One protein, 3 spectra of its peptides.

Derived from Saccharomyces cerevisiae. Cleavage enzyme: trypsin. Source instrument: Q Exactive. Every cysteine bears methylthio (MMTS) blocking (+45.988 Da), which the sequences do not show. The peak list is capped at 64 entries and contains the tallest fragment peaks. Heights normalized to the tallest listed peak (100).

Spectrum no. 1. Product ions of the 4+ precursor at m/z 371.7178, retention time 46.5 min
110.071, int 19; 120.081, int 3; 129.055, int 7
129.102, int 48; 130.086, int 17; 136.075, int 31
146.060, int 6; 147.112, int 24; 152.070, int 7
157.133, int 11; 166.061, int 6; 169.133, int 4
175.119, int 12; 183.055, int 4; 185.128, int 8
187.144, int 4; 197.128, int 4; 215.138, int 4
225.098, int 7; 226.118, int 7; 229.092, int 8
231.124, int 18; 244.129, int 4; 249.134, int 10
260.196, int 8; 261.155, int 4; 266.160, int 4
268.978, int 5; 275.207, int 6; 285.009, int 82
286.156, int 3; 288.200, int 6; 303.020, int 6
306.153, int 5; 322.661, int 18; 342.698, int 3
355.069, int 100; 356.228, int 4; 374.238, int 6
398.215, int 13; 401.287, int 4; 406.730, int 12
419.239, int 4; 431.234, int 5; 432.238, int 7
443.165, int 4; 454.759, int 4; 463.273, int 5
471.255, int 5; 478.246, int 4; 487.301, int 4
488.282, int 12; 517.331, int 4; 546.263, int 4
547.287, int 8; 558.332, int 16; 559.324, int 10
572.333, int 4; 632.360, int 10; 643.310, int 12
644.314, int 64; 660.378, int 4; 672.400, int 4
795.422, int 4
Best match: KHPAHLQLANNLK
ID confidence: 99%
Identified fragments: 147.112 [y1], 260.196 [y2], 374.238 [y3], 488.282 [y4], 559.324 [y5], 672.400 [y6], 266.160 [b2], 286.156 [b5^2+], 342.698 [b6^2+], 406.730 [b7^2+], 463.273 [b8^2+], 129.102 [y1-18], 130.086 [y1-17], 356.228 [y3-18], 471.255 [y4-17], 249.134 [b2-17], 795.422 [b7-17], 398.215 [b7-17^2+], 454.759 [b8-17^2+], 660.378 [b12-18^2+], 306.153 [int(HPA)], 419.239 [int(PAHL)], 110.071 [imm. H]

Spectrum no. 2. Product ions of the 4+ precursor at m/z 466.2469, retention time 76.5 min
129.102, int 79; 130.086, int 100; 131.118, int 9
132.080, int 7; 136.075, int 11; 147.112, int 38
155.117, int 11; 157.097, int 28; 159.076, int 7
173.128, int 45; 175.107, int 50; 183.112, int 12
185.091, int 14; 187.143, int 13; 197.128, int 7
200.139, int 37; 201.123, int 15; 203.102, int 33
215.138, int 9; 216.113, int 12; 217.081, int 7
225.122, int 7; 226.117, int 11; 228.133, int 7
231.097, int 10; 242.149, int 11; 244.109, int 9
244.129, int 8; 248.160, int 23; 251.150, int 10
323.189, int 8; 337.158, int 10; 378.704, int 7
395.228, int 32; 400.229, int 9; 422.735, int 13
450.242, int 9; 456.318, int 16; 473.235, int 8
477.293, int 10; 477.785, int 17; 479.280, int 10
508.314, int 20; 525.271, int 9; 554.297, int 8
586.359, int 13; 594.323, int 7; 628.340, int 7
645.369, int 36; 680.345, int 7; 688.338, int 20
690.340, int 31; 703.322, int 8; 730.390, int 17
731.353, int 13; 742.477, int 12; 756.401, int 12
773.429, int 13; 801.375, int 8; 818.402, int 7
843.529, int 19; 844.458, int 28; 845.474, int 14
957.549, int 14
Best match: TTTDKQTEIAQHIFTK
ID confidence: 99%
Identified fragments: 147.112 [y1], 248.160 [y2], 395.228 [y3], 508.314 [y4], 645.369 [y5], 323.189 [y5^2+], 773.429 [y6], 844.458 [y7], 422.735 [y7^2+], 957.549 [y8], 479.280 [y8^2+], 594.323 [y10^2+], 203.102 [b2], 129.102 [y1-18], 130.086 [y1-17], 628.340 [y5-17], 756.401 [y6-17], 378.704 [y6-17^2+], 185.091 [b2-18], 175.107 [a2], 217.081 [int(TD)], 231.097 [int(TE)], 244.129 [int(DK)], 251.150 [int(HI)], 337.158 [int(AQH)], 450.242 [int(IAQH)], 473.235 [int(TDKQ)]

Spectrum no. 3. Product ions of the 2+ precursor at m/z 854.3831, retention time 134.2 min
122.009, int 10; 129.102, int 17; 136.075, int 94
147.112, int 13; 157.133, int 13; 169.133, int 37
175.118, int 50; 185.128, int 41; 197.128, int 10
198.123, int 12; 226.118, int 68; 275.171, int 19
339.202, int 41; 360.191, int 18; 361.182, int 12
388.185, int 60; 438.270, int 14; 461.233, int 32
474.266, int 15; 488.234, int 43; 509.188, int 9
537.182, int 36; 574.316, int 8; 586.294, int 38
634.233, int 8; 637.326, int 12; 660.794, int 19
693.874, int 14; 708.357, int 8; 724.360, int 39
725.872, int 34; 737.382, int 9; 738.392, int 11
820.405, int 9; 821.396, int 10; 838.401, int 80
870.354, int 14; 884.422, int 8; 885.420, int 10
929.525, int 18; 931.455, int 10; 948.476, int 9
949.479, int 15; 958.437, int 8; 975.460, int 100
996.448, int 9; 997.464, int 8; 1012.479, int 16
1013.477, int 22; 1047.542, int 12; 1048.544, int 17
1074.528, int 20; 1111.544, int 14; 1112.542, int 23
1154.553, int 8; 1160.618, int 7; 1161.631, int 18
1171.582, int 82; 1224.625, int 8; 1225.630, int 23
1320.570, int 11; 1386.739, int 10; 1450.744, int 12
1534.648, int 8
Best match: (-17.03)-QLYCPVHNSYLADR
ID confidence: 99%
Identified fragments: 175.118 [y1], 361.182 [y3], 474.266 [y4], 637.326 [y5], 724.360 [y6], 838.401 [y7], 975.460 [y8], 488.234 [y8^2+], 1074.528 [y9], 1171.582 [y10], 586.294 [y10^2+], 1320.570 [y11], 660.794 [y11^2+], 388.185 [b3], 537.182 [b4], 634.233 [b5], 870.354 [b7], 958.437 [y8-17], 1154.553 [y10-17], 197.128 [a2], 360.191 [a3], 509.188 [a4], 157.133 [int(LA-28)], 185.128 [int(LA)], 136.075 [imm. Y]

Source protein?
Methionine--tRNA ligase, cytoplasmic (MES1, P00958).

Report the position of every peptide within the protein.
KHPAHLQLANNLK (12-24), TTTDKQTEIAQHIFTK (289-304), QLYCPVHNSYLADR (318-331).

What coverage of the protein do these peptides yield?
The sequence coverage is 43 of 751 residues, equal to 6%.